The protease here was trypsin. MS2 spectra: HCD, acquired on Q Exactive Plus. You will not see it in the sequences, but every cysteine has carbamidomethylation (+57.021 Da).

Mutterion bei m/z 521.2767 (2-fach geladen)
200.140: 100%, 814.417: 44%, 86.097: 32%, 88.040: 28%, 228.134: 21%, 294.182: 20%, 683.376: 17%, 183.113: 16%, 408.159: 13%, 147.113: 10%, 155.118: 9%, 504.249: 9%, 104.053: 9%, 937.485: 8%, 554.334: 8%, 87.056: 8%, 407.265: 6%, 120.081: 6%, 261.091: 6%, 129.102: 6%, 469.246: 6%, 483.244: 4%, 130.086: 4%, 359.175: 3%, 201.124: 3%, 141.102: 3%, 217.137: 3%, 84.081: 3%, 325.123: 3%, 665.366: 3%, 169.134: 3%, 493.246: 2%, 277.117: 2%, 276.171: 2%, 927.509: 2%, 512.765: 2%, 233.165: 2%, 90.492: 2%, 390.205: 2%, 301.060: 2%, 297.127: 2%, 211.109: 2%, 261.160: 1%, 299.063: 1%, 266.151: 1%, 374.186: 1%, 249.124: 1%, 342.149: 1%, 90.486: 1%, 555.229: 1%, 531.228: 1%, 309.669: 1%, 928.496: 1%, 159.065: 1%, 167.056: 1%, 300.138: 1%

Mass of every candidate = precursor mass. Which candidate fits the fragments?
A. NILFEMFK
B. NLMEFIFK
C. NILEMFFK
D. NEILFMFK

Answer: B
Matches (b and y ions) = 5 for A, 9 for B, 5 for C and 3 for D.

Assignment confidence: very strong, 99%
Labelled peaks: 147.11 y1+ | 294.18 y2+ | 407.27 y3+ | 554.33 y4+ | 683.38 y5+ | 814.42 y6+ | 927.51 y7+ | 228.13 b2+ | 359.18 b3+ | 129.10 y1-H2O+ | 130.09 y1-NH3+ | 276.17 y2-H2O+ | 665.37 y5-H2O+ | 211.11 b2-NH3+ | 342.15 b3-NH3+ | 87.06 a1+ | 200.14 a2+ | 512.77 p-NH3++ | 233.17 int. FI-CO | 249.12 int. EF-CO | 261.09 int. ME | 261.16 int. FI | 277.12 int. EF | 390.21 int. EFI | 408.16 int. MEF | 84.08 imm. K-NH3 | 86.10 imm. L/I | 104.05 imm. M | 120.08 imm. F